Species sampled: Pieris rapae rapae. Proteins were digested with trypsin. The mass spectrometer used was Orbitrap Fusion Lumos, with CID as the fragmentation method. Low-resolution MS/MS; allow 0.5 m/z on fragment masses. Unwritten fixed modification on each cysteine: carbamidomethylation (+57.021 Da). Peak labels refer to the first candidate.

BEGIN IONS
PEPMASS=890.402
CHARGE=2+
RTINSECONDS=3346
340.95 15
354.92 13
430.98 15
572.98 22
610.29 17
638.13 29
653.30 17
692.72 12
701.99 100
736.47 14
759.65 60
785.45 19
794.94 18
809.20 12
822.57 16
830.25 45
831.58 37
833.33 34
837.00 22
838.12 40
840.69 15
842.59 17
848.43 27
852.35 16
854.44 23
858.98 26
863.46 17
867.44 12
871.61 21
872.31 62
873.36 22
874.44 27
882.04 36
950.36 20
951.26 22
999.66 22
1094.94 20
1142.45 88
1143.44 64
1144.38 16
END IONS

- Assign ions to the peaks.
  a5 610.29 | b5 638.13 | y11++ 653.30 | y12++ 701.99 | y13++ 759.65 | y7 830.25 | b8 950.36 | y10 1142.45 | y10 isotope 1143.44

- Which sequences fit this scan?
    YVDPYPSQPMQDSPR 99%